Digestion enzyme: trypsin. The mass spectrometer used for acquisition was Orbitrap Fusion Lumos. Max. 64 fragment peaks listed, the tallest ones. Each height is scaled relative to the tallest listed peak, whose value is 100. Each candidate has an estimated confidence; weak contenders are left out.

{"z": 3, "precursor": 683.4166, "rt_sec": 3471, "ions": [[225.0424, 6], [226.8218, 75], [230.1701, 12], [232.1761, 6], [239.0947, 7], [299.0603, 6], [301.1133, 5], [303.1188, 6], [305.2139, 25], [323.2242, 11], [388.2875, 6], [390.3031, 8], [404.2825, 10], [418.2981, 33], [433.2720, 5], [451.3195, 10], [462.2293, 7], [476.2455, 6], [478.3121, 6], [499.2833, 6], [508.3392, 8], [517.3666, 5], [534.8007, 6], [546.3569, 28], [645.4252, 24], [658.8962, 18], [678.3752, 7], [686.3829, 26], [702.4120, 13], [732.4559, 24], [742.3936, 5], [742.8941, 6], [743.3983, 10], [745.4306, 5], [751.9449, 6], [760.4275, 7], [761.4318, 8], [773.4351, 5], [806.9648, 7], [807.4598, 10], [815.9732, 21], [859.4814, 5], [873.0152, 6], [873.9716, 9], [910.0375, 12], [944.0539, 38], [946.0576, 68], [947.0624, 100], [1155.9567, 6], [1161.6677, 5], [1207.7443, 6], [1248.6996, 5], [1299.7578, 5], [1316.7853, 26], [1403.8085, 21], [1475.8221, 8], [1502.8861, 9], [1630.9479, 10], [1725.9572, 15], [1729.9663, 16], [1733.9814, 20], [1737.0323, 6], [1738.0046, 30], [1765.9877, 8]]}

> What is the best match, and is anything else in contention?
#1 (tmtpro)-IQVSPTK(tmtpro)PLATQ(deam)R	0.95

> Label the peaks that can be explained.
* 476.2455 = y4
* 686.3829 = y6
* 1316.7853 = y9
* 658.8962 = y9(2+)
* 1403.8085 = y10
* 702.4120 = y10(2+)
* 1502.8861 = y11
* 751.9449 = y11(2+)
* 1630.9479 = y12
* 815.9732 = y12(2+)
* 418.2981 = b1
* 546.3569 = b2
* 645.4252 = b3
* 732.4559 = b4
* 1299.7578 = y9-17
* 806.9648 = y12-18(2+)
* 807.4598 = y12-17(2+)
* 390.3031 = a1
* 305.2139 = intact tag

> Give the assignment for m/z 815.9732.
The peak at m/z 815.9732 belongs to y12(2+), i.e. the last 12 residues (QVSPTKPLATQR), charge 2+.

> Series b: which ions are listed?
b1, b2, b3 and b4.